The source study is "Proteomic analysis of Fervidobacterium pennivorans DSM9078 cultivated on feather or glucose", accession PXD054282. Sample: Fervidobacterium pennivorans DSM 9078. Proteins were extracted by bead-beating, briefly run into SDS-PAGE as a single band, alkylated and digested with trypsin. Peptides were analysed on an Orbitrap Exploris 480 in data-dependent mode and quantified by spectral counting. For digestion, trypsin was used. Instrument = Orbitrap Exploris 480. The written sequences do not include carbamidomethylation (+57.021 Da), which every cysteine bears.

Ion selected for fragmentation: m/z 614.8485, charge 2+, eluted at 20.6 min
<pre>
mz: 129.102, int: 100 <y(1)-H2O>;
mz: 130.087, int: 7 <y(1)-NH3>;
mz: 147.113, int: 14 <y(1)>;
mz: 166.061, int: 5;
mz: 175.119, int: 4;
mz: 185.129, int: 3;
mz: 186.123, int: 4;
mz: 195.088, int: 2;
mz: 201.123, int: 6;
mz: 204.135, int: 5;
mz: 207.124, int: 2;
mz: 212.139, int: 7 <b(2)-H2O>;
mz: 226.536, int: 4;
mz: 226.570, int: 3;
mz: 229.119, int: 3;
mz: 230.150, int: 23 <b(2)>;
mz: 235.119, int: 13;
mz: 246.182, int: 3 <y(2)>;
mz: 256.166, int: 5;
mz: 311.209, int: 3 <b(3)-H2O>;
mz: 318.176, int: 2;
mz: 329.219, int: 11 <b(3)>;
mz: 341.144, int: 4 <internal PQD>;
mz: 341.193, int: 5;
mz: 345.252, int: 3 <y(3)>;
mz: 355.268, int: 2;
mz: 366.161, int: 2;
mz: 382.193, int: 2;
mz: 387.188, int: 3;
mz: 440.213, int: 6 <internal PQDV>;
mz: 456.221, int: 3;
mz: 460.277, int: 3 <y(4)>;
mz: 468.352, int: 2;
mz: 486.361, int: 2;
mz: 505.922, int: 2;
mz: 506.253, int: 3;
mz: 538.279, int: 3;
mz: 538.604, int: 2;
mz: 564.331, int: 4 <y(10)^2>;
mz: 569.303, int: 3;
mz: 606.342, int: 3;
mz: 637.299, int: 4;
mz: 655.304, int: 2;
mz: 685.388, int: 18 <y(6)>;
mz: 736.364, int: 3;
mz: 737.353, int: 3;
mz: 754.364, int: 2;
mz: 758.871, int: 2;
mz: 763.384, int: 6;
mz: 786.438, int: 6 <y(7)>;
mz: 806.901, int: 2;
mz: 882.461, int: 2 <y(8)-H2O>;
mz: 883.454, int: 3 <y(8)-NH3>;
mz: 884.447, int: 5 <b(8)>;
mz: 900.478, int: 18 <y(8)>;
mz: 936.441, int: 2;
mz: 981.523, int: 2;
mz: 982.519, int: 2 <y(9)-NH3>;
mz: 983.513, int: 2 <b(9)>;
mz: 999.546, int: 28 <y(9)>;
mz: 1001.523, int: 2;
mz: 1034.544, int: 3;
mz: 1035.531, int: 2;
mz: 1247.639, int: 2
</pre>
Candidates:
- TKVNTPQDVVK (almost certain, 99%)
Theoretical neutral mass: 1227.6823 Da; Precursor error: +0.1 ppm; Share of listed intensity explained: 67%; Bond coverage: 9 of 10; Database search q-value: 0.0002; Protein: 2-oxoacid:ferredoxin oxidoreductase, beta subunit (Ferpe_0350, H9UAE8); Species: Fervidobacterium pennivorans; Order not shown by the fragments: P6-Q7
Apparently also in the isolation window: TKPHMNVGTIGHIDHGK [z=3] - 204.14: y(2); 341.19: y(3); 456.22: y(4); 569.30: y(5); 763.38: y(7); 1034.54: y(10)